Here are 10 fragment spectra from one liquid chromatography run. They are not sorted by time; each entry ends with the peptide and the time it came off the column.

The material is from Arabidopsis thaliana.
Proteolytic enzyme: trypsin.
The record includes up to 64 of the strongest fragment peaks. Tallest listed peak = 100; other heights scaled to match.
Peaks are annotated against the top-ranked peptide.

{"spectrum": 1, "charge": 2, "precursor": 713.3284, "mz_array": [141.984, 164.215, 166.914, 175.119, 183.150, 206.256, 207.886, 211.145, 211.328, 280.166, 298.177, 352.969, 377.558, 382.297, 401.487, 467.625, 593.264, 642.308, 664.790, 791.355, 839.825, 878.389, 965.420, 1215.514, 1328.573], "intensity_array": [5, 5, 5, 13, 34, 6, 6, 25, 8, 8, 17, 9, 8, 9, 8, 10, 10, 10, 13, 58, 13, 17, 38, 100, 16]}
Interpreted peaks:
175.119,y1
183.150,a2
211.145,b2
280.166,b3-H2O
298.177,b3
791.355,y7
878.389,y8
965.420,y9
1215.514,y11
Best hit: PLSYSSPSSSEER
Estimated confidence: 99%
RT: 19.3 min

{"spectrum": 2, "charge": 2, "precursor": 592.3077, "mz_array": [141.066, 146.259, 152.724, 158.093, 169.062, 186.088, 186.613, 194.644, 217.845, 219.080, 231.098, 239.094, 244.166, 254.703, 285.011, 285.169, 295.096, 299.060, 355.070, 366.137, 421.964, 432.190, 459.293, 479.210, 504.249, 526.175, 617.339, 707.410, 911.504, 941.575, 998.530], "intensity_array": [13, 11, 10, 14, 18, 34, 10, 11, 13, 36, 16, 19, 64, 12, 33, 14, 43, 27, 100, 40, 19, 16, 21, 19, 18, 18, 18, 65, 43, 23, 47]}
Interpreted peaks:
158.093,a2
169.062,b2-NH3
186.088,b2
244.166,y2
459.293,y4
707.410,y6
911.504,y8
998.530,y9
Best hit: ANSGFFTSKPK
Estimated confidence: 99%
RT: 20.7 min

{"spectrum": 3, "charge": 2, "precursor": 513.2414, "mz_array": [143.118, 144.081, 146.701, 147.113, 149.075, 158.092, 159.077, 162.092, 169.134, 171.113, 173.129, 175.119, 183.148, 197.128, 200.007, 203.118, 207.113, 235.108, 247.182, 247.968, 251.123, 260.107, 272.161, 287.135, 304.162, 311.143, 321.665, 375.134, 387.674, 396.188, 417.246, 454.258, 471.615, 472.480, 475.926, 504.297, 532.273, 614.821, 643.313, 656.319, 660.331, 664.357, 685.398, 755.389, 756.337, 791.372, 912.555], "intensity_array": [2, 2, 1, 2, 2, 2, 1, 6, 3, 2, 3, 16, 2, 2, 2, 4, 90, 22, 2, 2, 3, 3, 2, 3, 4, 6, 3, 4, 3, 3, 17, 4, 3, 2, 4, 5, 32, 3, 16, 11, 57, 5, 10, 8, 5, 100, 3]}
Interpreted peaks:
158.092,y1-NH3
175.119,y1
207.113,a2
235.108,b2
260.107,int. MQ
287.135,y2-NH3
304.162,y2
321.665,y5-H2O²⁺
375.134,int. MQD
387.674,y6-NH3²⁺
396.188,y6²⁺
417.246,y3
532.273,y4
660.331,y5
791.372,y6
Best hit: SFMQDLER
Estimated confidence: 99%
RT: 32.2 min

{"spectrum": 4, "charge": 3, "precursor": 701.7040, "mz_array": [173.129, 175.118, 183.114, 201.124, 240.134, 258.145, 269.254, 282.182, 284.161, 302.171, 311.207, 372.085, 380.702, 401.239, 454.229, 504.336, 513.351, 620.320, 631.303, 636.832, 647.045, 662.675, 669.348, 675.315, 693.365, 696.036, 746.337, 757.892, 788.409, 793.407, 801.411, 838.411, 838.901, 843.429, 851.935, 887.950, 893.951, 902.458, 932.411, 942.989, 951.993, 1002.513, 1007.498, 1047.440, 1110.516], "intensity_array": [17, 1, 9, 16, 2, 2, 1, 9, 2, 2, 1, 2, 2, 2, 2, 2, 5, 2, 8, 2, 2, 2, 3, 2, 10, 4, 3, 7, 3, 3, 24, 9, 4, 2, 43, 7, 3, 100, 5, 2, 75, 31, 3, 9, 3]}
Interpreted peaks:
173.129,a2
183.114,b2-H2O
201.124,b2
282.182,b3-H2O
284.161,int. TVT-H2O
302.171,int. TVT
401.239,b4
513.351,y4
636.832,y10²⁺
757.892,y12²⁺
801.411,y13²⁺
843.429,y14-NH3²⁺
851.935,y14²⁺
893.951,y15-NH3²⁺
902.458,y15²⁺
942.989,y16-H2O²⁺
951.993,y16²⁺
1002.513,y17²⁺
Best hit: VTVTTSEISREEEEPIRK
Estimated confidence: 99%
RT: 28.0 min

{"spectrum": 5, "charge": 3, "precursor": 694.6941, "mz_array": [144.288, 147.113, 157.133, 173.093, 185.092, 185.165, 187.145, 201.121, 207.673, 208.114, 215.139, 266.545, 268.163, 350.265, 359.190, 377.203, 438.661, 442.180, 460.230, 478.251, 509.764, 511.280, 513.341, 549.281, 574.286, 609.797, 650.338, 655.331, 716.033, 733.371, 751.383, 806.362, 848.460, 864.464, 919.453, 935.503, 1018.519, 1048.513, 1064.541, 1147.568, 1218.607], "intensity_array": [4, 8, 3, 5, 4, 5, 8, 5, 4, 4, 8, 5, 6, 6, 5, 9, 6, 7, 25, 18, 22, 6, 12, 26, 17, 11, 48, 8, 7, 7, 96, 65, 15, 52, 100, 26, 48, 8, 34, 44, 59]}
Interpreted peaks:
147.113,y1
173.093,int. TA
187.145,int. IT-CO
201.121,b3-H2O²⁺
215.139,int. IT
359.190,y3-H2O
377.203,y3
460.230,b7²⁺
478.251,y4
509.764,b8²⁺
574.286,b9²⁺
609.797,b10²⁺
650.338,y6
733.371,y7-H2O
751.383,y7
806.362,b6
864.464,y8
919.453,b7
935.503,y9
1018.519,b8
1064.541,y10
1147.568,b9
1218.607,b10
Best hit: VRYEEELVEAITTATTEK
Estimated confidence: 99%
RT: 43.2 min

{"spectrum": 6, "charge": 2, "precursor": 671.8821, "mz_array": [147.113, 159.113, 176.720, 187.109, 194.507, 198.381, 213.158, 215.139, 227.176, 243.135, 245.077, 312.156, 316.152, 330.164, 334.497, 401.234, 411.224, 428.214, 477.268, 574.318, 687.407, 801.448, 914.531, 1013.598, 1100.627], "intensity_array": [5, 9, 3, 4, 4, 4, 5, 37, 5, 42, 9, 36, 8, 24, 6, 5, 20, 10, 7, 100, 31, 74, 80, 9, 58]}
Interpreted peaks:
147.113,y1
159.113,int. SV-CO
187.109,int. SV
215.139,a2
243.135,b2
312.156,b3-H2O
316.152,int. ESV
330.164,b3
401.234,y8²⁺
411.224,b4-H2O
428.214,int. PSTAA
477.268,y5
574.318,y6
687.407,y7
801.448,y8
914.531,y9
1013.598,y10
1100.627,y11
Best hit: LESVLNLPSTAAK
Estimated confidence: 99%
RT: 36.1 min

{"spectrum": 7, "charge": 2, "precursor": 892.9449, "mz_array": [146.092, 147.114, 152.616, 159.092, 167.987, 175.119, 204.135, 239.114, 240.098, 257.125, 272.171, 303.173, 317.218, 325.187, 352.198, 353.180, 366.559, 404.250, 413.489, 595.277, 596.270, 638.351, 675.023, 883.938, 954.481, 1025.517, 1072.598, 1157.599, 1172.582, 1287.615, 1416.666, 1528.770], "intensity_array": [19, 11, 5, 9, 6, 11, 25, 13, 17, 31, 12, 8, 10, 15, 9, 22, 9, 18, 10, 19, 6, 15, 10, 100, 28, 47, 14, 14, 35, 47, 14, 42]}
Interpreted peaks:
147.114,y1
204.135,y2
239.114,b2-H2O
240.098,b2-NH3
257.125,b2
317.218,y3
352.198,b3-H2O
353.180,b3-NH3
404.250,y4
595.277,b5-H2O
596.270,b5-NH3
638.351,y6
883.938,prec-H2O²⁺
954.481,y9
1025.517,y10
1172.582,y11
1287.615,y12
1528.770,y14
Best hit: QQIQDFASTQSFSLGK
Estimated confidence: 99%
RT: 36.6 min

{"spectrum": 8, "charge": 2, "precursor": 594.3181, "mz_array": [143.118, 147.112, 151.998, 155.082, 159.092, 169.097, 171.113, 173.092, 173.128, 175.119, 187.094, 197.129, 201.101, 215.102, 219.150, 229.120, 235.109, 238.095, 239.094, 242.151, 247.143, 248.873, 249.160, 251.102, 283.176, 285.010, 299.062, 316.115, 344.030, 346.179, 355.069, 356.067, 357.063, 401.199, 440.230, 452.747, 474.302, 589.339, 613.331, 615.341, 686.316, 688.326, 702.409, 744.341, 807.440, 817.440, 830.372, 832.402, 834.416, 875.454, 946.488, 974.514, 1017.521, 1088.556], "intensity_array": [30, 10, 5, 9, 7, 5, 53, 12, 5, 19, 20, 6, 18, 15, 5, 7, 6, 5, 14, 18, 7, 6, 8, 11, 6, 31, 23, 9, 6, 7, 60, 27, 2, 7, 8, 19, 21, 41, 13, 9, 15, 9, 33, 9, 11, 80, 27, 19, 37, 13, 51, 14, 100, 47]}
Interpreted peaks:
143.118,a2
171.113,b2
175.119,y1
229.120,int. DI
242.151,b3
316.115,int. AED
474.302,y4
589.339,y5
702.409,y6
817.440,y7
946.488,y8
1017.521,y9
1088.556,y10
Best hit: VAAEDIDTVVR
Estimated confidence: 99%
RT: 30.0 min

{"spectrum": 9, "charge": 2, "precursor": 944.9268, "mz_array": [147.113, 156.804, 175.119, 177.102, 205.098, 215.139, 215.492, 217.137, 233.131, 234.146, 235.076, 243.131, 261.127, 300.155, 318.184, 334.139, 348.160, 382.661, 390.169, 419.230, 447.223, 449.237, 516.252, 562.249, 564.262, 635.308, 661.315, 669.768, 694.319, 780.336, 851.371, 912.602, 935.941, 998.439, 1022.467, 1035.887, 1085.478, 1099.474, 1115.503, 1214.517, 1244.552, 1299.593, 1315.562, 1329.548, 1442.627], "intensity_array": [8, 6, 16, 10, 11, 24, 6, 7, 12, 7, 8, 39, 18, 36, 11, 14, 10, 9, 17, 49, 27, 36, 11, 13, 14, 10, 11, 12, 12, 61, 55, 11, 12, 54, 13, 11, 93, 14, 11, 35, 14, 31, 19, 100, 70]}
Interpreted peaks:
147.113,y1
177.102,int. GF-CO
205.098,int. GF
215.139,a2
234.146,y2
243.131,b2
300.155,b3
318.184,int. GFL
334.139,int. EGF
419.230,a4
447.223,b4
449.237,y4
564.262,y5
780.336,y7
851.371,y8
998.439,y9
1085.478,y10
1214.517,y11
1329.548,y12
1442.627,y13
Best hit: LEGFLDESFASEDSQSK
Estimated confidence: 99%
RT: 37.7 min

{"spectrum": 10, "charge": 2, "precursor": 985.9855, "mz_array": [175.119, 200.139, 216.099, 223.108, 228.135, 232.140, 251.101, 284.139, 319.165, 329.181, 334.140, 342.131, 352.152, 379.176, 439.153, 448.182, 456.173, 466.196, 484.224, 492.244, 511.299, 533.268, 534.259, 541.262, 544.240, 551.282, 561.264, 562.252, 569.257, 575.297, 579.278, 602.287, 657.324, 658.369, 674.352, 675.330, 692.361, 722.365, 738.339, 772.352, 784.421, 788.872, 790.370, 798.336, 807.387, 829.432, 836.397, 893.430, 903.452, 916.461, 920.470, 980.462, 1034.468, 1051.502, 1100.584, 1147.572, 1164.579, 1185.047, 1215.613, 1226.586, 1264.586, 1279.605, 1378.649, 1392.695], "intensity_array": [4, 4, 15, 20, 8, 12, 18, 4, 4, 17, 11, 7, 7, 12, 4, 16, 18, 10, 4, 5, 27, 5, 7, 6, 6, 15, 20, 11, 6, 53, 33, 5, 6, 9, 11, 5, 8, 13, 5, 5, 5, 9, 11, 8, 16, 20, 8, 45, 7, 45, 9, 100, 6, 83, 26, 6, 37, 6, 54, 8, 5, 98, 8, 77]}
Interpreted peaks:
175.119,y1
200.139,int. NL-CO
216.099,int. TN
223.108,a2
228.135,int. NL
232.140,y2
251.101,b2
329.181,int. TNL
334.140,b3-H2O
352.152,b3
379.176,y3
448.182,b4-H2O
466.196,b4
492.244,int. YTNL
511.299,y5-CH4SO
551.282,a5
561.264,b5-H2O
562.252,b5-NH3
575.297,y5
579.278,b5
658.369,y6-CH4SO
674.352,b6-H2O
675.330,b6-NH3
692.361,b6
722.365,y6
790.370,b7-NH3
807.387,b7
829.432,y8-CH4SO
836.397,y7
893.430,y8
903.452,b8-NH3
916.461,y9-CH4SO
920.470,b8
980.462,y9
1034.468,y10-NH3
1051.502,y10
1100.584,y11-CH4SO
1164.579,y11
1215.613,y12-CH4SO
1279.605,y12
1378.649,b13-H2O
1392.695,y13
Best hit: SYTNLLDLASGNFPVM[Oxidation]GR
Estimated confidence: 99%
RT: 46.0 min